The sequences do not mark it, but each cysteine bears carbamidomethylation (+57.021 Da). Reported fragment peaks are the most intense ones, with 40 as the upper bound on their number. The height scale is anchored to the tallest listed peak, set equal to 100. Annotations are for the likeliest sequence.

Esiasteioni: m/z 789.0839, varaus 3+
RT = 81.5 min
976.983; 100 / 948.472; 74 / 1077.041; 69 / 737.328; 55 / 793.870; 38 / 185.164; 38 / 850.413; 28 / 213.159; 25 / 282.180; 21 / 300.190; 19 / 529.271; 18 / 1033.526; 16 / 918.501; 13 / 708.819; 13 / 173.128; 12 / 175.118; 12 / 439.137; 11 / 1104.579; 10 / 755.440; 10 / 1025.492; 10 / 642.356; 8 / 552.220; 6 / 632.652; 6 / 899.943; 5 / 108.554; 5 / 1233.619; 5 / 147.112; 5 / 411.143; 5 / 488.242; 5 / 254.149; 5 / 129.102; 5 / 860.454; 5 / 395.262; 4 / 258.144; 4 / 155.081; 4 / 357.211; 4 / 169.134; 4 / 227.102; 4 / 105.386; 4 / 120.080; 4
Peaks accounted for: 175.118 (y1 +R) | 860.454 (y7) | 488.242 (y8++ +D) | 708.819 (y12++) | 737.328 (y13++ +G) | 793.870 (y14++ +L) | 850.413 (y15++ +L) | 899.943 (y16++ +V) | 948.472 (y17++ +P) | 976.983 (y18++ +G) | 1033.526 (y19++ +I) | 1077.041 (y20++ +S) | 213.159 (b2 +LV) | 300.190 (b3 +S) | 282.180 (b3-H2O) | 395.262 (b4-H2O) | 185.164 (a2) | 155.081 (int GP) | 254.149 (int GPV) | 258.144 (int SIG) | 357.211 (int VSIG)
Interpretation: LVSIGPVLLGPNDDDREAVTER
Confidence in the match: high, 99%
Modified residues: none; Chemical formula: C101H169N29O36; Bond coverage: 12 of 21

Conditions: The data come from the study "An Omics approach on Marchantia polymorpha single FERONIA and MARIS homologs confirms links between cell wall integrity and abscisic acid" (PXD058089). The analysed material came from Marchantia polymorpha. Sample conditions: run type: fraction series; material: thallus with rhizoids; pooled conditions: Tak-1, Tak-2, Mpfer-1, Mpmri-1; extract: strong cation exchange fractionation; fraction: SCX fraction 8. Protease for the digest: trypsin. Instrument: Q Exactive Plus; fragmentation: HCD.